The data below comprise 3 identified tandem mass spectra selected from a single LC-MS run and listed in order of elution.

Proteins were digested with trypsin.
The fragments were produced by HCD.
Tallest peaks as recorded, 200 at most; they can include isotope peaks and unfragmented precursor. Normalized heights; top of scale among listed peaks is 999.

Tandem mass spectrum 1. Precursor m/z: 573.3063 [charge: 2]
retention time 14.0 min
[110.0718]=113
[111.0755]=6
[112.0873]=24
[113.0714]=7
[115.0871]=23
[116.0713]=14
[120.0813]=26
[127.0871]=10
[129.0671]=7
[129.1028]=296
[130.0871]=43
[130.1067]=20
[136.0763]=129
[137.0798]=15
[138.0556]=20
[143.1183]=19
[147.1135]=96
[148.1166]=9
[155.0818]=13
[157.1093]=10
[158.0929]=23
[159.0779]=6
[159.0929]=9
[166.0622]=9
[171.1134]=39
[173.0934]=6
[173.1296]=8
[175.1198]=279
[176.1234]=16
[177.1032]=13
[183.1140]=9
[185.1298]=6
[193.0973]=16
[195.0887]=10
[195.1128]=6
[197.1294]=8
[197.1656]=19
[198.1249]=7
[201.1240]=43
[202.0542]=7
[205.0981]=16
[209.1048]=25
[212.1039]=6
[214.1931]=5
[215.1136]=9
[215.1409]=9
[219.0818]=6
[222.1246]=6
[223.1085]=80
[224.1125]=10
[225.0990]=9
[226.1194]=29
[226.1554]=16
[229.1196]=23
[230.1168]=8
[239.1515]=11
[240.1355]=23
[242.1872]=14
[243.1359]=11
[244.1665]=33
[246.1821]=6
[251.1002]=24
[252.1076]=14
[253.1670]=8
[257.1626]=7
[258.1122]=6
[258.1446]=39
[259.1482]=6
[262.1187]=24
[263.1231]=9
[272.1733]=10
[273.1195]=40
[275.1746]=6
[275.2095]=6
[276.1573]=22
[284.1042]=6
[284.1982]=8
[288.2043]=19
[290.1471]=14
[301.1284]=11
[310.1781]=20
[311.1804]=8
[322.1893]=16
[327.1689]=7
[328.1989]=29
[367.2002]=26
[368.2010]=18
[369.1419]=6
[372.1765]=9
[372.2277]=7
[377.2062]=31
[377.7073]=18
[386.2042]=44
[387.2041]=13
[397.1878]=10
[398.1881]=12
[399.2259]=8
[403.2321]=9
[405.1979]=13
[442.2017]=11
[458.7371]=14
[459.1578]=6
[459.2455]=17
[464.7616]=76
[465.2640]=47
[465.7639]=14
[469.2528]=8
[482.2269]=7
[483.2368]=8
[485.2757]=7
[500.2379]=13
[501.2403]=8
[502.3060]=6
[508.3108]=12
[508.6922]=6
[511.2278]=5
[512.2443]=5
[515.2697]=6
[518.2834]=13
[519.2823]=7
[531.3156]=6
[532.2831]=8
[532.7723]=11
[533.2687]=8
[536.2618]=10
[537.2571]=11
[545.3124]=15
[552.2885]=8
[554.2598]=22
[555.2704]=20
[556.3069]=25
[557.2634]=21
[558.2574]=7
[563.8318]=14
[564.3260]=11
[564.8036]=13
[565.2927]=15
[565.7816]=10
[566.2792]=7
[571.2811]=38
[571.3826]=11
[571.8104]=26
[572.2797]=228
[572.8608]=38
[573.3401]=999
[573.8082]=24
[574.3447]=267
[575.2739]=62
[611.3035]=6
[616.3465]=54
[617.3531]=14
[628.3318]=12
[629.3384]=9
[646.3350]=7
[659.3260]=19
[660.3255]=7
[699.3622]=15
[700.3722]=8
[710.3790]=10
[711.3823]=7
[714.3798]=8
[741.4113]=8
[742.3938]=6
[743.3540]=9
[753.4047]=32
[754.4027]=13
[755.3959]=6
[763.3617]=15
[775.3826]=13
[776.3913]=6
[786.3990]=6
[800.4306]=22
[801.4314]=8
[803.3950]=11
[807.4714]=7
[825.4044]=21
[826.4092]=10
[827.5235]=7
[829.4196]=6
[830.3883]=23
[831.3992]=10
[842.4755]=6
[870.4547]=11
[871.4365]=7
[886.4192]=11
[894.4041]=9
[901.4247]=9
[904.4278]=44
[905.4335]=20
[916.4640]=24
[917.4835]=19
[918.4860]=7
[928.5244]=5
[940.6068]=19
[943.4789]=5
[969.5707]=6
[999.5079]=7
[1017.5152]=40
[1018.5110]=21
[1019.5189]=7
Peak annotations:
ion	m/z
y1	147.1135
y2	276.1573
y3	405.1979
y4	518.2834
y5	646.3350
y6	775.3826
y7	904.4278
y8	1017.5152
b2	242.1872
b5	628.3318
b6	741.4113
b7	870.4547
b8	999.5079
y1-H2O	129.1028
y1-NH3	130.0871
y2-H2O	258.1446
y7-H2O	886.4192
b5-NH3	611.3035
a2	214.1931
parent-NH3++	564.8036
y1-H2O isotope	130.1067
y1 isotope	148.1166
y2-H2O isotope	259.1482
y4 isotope	519.2823
b5 isotope	629.3384
y6 isotope	776.3913
y7 isotope	905.4335
y8 isotope	1018.5110
y8 2nd isotope	1019.5189
First choice: KLEEQLEEK, 90%
PTMs: none
Elemental formula: C49H84N12O19
Calculated monoisotopic mass: 1144.5976 Da
Bonds covered: 8 of 8

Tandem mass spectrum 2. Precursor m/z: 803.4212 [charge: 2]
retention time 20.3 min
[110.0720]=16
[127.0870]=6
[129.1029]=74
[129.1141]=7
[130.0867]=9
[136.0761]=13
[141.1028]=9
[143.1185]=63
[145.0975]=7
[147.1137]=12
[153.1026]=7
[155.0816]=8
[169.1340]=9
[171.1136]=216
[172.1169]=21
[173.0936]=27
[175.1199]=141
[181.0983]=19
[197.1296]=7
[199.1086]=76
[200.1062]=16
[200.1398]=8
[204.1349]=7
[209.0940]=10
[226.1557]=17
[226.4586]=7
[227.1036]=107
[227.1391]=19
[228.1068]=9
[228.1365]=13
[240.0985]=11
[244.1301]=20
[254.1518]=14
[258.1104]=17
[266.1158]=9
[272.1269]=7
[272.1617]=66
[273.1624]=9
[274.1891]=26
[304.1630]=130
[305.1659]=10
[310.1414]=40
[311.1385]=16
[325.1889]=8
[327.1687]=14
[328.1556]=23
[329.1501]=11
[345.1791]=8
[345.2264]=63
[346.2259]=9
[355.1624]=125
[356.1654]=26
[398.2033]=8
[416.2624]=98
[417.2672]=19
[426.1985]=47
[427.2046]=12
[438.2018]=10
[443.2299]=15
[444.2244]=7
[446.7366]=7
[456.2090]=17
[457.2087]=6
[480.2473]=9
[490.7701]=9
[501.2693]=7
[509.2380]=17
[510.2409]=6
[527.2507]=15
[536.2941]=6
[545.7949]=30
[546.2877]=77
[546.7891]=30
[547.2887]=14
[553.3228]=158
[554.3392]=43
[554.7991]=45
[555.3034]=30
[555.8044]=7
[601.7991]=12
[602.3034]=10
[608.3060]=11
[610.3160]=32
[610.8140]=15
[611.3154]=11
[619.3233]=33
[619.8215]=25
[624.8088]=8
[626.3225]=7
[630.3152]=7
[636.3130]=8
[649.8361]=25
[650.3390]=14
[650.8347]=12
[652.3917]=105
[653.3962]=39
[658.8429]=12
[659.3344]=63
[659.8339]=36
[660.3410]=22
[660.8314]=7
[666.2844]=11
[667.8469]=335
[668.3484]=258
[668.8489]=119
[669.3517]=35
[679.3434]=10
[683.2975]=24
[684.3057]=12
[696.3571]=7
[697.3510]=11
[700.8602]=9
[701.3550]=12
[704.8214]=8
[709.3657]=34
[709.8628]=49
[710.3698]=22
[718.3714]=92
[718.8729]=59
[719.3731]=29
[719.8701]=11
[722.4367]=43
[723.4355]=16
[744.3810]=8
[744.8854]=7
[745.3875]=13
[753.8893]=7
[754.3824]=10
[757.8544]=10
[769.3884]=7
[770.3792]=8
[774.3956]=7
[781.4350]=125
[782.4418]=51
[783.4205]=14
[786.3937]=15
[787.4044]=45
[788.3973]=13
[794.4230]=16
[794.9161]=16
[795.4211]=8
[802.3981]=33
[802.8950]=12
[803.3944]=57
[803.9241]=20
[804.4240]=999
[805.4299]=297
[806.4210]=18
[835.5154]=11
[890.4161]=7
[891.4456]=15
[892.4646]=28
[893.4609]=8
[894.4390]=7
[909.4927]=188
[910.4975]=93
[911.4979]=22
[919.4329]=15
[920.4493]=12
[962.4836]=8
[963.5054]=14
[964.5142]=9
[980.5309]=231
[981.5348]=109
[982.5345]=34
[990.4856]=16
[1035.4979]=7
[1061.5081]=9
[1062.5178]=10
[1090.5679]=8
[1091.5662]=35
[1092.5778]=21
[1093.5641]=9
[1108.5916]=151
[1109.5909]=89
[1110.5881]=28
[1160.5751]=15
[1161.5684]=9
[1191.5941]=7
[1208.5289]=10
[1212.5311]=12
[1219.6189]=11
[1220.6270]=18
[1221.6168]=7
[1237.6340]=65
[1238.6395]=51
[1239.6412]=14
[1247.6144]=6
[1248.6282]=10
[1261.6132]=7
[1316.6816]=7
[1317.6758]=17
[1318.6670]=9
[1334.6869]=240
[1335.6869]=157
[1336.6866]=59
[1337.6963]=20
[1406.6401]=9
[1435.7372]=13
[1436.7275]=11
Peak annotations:
ion	m/z
y1	175.1199
y2	274.1891
y3	345.2264
y4	416.2624
y5	553.3228
y6	652.3917
y7	781.4350
y8	909.4927
y9	980.5309
y9++	490.7701
y10	1108.5916
y10++	554.7991
y11	1237.6340
y11++	619.3233
y12	1334.6869
y12++	667.8469
y13	1435.7372
y13++	718.3714
y14++	753.8893
b2	171.1136
b3	272.1617
b6	626.3225
b7	697.3510
b12	1261.6132
y5-NH3	536.2941
y8-NH3	892.4646
y8-NH3++	446.7366
y9-NH3	963.5054
y10-NH3	1091.5662
y10-H2O++	545.7949
y10-NH3++	546.2877
y11-H2O	1219.6189
y11-H2O++	610.3160
y12-H2O	1316.6816
y12-H2O++	658.8429
y12-NH3++	659.3344
y13-H2O++	709.3657
y13-NH3++	709.8628
b2-H2O	153.1026
b3-H2O	254.1518
b5-H2O	480.2473
b6-H2O	608.3060
b7-H2O	679.3434
a2	143.1185
parent-H2O++	794.4230
int. AT-CO	145.0975
int. AT-H2O	155.0816
int. AT	173.0936
int. TP-H2O	181.0983
int. TP	199.1086
int. PE-H2O	209.0940
int. PE	227.1036
int. EQ-H2O	240.0985
int. EQ	258.1104
int. PEQ	355.1624
int. PEQA	426.1985
int. TPEQ	456.2090
int. EQAQ	457.2087
int. PEQAQE	683.2975
H immonium	110.0720
R immonium	129.1141
b2 isotope	172.1169
int. PE isotope	228.1068
b3 isotope	273.1624
int. PEQ isotope	356.1654
y4 isotope	417.2672
int. PEQA isotope	427.2046
y10-NH3++ isotope	546.7891
y10-NH3++ 2nd isotope	547.2887
y10++ isotope	555.3034
y10++ 2nd isotope	555.8044
y11-H2O++ isotope	610.8140
y11-H2O++ 2nd isotope	611.3154
y11++ isotope	619.8215
y6 isotope	653.3962
y12-NH3++ isotope	659.8339
y12-NH3++ 2nd isotope	660.3410
y12++ isotope	668.3484
y12++ 2nd isotope	668.8489
y12++ 3rd isotope	669.3517
int. PEQAQE isotope	684.3057
y13-NH3++ isotope	710.3698
y13++ isotope	718.8729
y13++ 2nd isotope	719.3731
y13++ 3rd isotope	719.8701
y7 isotope	782.4418
y8-NH3 isotope	893.4609
y8 isotope	910.4975
y8 2nd isotope	911.4979
y9-NH3 isotope	964.5142
y9 isotope	981.5348
y9 2nd isotope	982.5345
y10-NH3 isotope	1092.5778
y10 isotope	1109.5909
y10 2nd isotope	1110.5881
y11 isotope	1238.6395
y11 2nd isotope	1239.6412
y12 isotope	1335.6869
y12 2nd isotope	1336.6866
y12 3rd isotope	1337.6963
First choice: VATPEQAQEVHAAVR, 99%
PTMs: none
Elemental formula: C68H112N22O23
Calculated monoisotopic mass: 1604.8271 Da
Bonds covered: 14 of 14

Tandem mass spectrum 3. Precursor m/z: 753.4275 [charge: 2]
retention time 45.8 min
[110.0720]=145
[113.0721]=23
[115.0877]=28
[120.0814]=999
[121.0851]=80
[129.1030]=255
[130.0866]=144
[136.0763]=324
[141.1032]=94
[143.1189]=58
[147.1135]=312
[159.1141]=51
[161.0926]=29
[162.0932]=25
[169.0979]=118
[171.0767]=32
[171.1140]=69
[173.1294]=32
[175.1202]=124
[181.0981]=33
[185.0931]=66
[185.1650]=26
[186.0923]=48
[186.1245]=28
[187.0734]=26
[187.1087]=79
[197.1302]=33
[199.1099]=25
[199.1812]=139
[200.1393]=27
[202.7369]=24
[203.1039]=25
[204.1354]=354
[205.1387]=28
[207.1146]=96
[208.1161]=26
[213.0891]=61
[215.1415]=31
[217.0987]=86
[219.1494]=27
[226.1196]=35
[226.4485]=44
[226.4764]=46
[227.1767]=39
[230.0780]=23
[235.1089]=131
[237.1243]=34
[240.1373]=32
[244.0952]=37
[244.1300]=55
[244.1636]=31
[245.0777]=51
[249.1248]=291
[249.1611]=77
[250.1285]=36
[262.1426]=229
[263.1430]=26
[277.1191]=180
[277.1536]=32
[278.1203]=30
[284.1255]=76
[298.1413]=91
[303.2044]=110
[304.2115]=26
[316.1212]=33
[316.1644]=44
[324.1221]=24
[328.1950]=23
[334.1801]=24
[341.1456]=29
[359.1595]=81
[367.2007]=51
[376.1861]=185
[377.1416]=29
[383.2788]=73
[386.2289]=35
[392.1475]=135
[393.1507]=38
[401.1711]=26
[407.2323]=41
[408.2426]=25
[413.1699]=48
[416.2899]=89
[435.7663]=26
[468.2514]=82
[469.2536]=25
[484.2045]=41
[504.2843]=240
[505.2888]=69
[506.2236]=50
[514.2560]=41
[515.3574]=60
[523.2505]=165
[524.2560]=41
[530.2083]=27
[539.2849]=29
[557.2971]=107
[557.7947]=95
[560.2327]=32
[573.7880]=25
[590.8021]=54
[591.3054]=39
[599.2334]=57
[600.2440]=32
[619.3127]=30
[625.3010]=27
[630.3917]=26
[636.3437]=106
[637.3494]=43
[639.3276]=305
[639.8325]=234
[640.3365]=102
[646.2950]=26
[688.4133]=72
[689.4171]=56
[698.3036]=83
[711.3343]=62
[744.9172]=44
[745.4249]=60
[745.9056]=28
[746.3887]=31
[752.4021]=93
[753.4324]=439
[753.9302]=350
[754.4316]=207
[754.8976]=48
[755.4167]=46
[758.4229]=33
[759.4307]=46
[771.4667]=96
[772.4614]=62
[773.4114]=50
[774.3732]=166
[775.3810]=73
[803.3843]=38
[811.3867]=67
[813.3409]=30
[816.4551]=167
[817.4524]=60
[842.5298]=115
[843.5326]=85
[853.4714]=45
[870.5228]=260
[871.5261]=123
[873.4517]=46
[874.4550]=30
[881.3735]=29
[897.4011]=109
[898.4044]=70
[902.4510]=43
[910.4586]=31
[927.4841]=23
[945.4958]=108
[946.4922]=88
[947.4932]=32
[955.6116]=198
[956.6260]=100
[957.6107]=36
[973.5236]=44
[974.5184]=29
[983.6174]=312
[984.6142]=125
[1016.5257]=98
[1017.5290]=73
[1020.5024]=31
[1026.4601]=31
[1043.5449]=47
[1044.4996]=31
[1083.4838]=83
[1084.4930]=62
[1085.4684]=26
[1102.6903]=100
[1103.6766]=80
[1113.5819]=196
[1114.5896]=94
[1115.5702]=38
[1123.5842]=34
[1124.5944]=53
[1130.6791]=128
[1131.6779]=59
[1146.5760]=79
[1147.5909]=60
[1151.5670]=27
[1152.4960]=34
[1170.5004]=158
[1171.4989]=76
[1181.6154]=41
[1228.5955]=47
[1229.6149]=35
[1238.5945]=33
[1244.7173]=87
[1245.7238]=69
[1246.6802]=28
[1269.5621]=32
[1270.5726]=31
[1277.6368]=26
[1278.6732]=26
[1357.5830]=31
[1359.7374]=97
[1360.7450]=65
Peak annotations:
ion	m/z
y1	147.1135
y2	262.1426
y3	376.1861
y4	523.2505
y5	636.3437
y10	1123.5842
b2	227.1767
b3	383.2788
b7	771.4667
b7++	386.2289
b8	870.5228
b8++	435.7663
b9	983.6174
b10	1130.6791
b11	1244.7173
b12	1359.7374
y1-H2O	129.1030
y1-NH3	130.0866
y2-H2O	244.1300
y3-NH3	359.1595
y4-NH3	506.2236
y5-NH3	619.3127
a2	199.1812
a8	842.5298
a9	955.6116
a10	1102.6903
parent-NH3++	744.9172
parent++	753.4324
F immonium	120.0814
F immonium isotope	121.0851
y2 isotope	263.1430
y4 isotope	524.2560
y5 isotope	637.3494
parent-NH3++ isotope	745.4249
parent++ isotope	753.9302
parent++ 2nd isotope	754.4316
a8 isotope	843.5326
b8 isotope	871.5261
b9 isotope	984.6142
b10 isotope	1131.6779
b11 isotope	1245.7238
b12 isotope	1360.7450
First choice: ILRPSGFVIFNDK, 99%
PTMs: none
Elemental formula: C71H112N18O18
Calculated monoisotopic mass: 1504.8402 Da
Bonds covered: 8 of 12
Further peaks fit a co-eluting peptide: FSVSGEGEGDATYGK, 2+, precursor 752.33. Ions: y2 204.1354, b2 235.1089, b3 334.1801, y3 367.2007, y4 468.2514, y5 539.2849, y7 711.3343, y9 897.4011, y12 1170.5004, y13 1269.5621